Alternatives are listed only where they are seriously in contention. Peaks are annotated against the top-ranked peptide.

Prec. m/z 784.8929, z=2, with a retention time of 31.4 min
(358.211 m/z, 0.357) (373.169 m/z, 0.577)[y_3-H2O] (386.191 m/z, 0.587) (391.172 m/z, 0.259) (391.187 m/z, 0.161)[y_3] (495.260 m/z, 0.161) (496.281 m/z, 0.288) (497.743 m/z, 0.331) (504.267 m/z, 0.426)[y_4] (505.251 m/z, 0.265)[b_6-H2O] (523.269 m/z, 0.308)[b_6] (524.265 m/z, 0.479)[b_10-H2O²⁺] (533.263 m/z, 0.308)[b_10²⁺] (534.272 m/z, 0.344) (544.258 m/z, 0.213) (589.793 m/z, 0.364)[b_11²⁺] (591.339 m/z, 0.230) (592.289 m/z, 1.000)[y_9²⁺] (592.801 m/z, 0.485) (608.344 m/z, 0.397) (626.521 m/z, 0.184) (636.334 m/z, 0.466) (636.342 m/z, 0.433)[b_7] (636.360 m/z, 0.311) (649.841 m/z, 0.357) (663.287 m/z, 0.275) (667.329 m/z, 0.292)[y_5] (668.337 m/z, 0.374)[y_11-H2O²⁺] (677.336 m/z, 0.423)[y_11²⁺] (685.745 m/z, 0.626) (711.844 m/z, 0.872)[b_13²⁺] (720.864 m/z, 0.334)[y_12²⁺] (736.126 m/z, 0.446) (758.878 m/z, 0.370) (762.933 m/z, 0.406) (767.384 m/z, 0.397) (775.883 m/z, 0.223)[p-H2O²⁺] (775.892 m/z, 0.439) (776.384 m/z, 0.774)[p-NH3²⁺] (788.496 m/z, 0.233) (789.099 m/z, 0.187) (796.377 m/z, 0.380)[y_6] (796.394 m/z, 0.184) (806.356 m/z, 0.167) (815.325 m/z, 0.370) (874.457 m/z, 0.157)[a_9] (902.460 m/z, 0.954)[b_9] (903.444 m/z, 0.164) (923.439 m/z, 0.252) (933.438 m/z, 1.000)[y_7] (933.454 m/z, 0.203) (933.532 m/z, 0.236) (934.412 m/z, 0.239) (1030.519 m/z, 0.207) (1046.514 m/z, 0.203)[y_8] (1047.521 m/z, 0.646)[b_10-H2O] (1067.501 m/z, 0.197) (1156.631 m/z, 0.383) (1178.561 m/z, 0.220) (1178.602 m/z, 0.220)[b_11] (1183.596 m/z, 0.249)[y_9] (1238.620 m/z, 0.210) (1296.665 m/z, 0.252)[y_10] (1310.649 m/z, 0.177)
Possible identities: {"AGSGLHIHEYLEDK": "99%"}
Chemical formula: C69H105N19O23; Calculated monoisotopic mass: 1567.7631 Da; Share of listed intensity explained: 50%; Cleavages seen: 11 of 13; Protein match: Glutamine synthetase (NEF87_001499, A0ABY6HRL2); Taxon: Candidatus Lokiarchaeum; Observed mass: 1567.771 Da

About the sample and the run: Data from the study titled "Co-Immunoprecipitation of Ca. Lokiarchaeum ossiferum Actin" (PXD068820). Sample from Candidatus Lokiarchaeum ossiferum. Mild formaldehyde crosslinking, detergent lysis, anti-Lokiactin or IgG magnetic-bead IP; on-bead LysC/trypsin digestion, C18 StageTips; nanoLC (Aurora C18, 60 min gradient) on timsTOF HT in DDA-PASEF mode; FragPipe label-free quantification. Sample details: material: formaldehyde-crosslinked cell lysate; treatment: anti-Lokiactin antibody pull-down; extract: immunoprecipitation, on-bead digest. Proteins were digested with trypsin. Instrument of acquisition: timsTOF HT.